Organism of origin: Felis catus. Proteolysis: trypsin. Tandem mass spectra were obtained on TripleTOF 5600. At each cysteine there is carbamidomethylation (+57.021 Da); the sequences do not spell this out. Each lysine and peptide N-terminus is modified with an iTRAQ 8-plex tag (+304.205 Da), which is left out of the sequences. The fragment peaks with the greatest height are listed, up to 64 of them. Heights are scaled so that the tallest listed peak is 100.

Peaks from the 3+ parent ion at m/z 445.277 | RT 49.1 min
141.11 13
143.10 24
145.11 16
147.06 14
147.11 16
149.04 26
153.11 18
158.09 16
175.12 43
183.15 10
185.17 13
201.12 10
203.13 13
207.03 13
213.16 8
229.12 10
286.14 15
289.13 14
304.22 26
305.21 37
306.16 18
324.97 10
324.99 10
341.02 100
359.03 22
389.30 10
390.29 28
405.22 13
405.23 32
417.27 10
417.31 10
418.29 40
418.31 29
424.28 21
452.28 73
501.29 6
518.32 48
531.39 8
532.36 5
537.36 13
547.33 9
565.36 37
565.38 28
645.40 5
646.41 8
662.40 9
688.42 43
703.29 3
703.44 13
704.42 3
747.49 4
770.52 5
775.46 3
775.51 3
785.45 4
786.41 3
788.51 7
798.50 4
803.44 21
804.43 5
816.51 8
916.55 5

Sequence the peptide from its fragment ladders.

The precursor m/z of 445.277 at charge 3+ translates to a neutral mass of 1332.809 Da.

In the y series, reading runs from the C-terminus and begins at water plus a proton (19.018):
y1 175.12: +156.10 = R
y2 306.16: +131.04 = M
y3 405.23: +99.07 = V
y4 518.32: +113.09 = L/I
y6 688.42: +170.10 = tentatively A + V, or G + L/I, order unknown
y7 803.44: +115.02 = D
From the last y ion to the whole peptide (MH+): 530.38 = a gap consistent with L/I + L/I, after taking off the terminal +304.21

b series, reading in from the N-terminus, initial value a proton (1.007):
b1 418.31: +417.30 = L/I with the terminal +304.21
b2 531.39: +113.08 = L/I
b3 646.41: +115.02 = D
b4 703.44: +57.03 = G
b5 816.51: +113.07 = L/I

The sequence assigned to this spectrum is IIDGLLVMR, and its computed mass is 1332.811 Da. Telling L from I takes more than these masses.

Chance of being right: 0.99
Interpreted peaks:
- y1-17, 158.09
- y1, 175.12
- internal-IDG, 286.14
- y2-17, 289.13
- y2, 306.16
- y3, 405.23
- b1, 418.31
- y4-17, 501.29
- y4, 518.32
- b2, 531.39
- b3, 646.41
- y6, 688.42
- b4, 703.44
- y7-18, 785.45
- y7-17, 786.41
- b5-18, 798.50
- y7, 803.44
- b5, 816.51
- y8, 916.55